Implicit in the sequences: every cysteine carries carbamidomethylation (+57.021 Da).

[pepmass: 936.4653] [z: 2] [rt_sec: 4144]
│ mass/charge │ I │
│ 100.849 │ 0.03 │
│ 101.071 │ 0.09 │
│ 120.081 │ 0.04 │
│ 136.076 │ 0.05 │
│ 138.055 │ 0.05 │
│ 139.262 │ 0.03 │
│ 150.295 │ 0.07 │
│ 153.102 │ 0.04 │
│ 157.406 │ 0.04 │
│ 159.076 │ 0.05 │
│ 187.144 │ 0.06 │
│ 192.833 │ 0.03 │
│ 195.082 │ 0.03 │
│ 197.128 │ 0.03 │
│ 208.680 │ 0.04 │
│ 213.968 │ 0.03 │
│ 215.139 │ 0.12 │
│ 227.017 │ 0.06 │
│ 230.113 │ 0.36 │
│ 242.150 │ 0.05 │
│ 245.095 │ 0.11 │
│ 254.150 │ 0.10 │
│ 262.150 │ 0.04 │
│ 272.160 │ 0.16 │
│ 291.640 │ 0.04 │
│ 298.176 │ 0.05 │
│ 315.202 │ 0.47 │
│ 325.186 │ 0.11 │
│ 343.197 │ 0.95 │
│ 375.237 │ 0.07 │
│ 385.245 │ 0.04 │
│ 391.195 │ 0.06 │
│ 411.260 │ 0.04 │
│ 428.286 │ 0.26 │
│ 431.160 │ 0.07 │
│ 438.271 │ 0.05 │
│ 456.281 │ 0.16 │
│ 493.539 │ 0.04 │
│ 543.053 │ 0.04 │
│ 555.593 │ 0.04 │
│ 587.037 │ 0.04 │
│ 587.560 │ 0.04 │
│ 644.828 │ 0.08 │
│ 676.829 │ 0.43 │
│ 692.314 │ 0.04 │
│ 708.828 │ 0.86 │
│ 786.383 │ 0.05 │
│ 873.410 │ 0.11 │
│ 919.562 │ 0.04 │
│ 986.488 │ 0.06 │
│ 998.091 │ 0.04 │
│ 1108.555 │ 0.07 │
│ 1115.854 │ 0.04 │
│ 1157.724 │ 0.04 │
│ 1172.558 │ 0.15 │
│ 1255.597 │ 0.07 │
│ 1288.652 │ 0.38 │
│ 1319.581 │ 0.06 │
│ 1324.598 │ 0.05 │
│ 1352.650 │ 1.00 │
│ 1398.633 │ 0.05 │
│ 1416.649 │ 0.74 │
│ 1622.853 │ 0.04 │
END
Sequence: ITGAIPM(+15.99)GELSM(+15.99)YTLSR 99%
Modifications: oxidation on M7 and oxidation on M12
Formula: C80H134N20O27S2
Error: -0.4 ppm
Cleavages seen: 11 of 16
Protein: Voltage-dependent calcium channel gamma-4 subunit (CACNG4, A0A4X1SUR3)
Location: 265-281
Organism: Sus scrofa
Stretches of unproven order: I1-T2, G8-E9, M12-T14, S16-R17
Peak assignments:
| m/z | ion |
|---|---|
| 1352.650 | y12-CH4SO |
| 343.197 | b4 |
| 708.828 | y12++ |
| 1416.649 | y12 |
| 315.202 | a4 |
| 676.829 | y12-CH4SO++ |
| 230.113 | TGA internal |
| 428.286 | a5 |
| 456.281 | b5 |
| 272.160 | b3 |
| 1172.558 | y10 |
| 215.139 | b2 |
| 245.095 | PM(+15.99) internal |
| 873.410 | y7 |
| 325.186 | b4-H2O |
| 254.150 | b3-H2O |
| 1108.555 | y10-CH4SO |
| 431.160 | PM(+15.99)GE internal |
| 1255.597 | y11-CH4SO |
| 375.237 | y3 |
| 986.488 | y8 |
| 1319.581 | y11 |
| 187.144 | a2 |
| 242.150 | GAI internal |
| 136.076 | immonium Y |
| 786.383 | y6 |
| 159.076 | TG internal |
| 1398.633 | y12-H2O |
| 438.271 | b5-H2O |
| 262.150 | y2 |
| 197.128 | b2-H2O |

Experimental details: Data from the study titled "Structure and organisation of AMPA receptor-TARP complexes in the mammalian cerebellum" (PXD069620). Biological source: Sus scrofa domesticus. Recorded for this sample: material: cerebellar synaptosome AMPA receptor complexes; treatment: GluA4 nanobody (Nb74) pull-down. Protease for the digest: trypsin. These are HCD spectra acquired on Q Exactive Plus.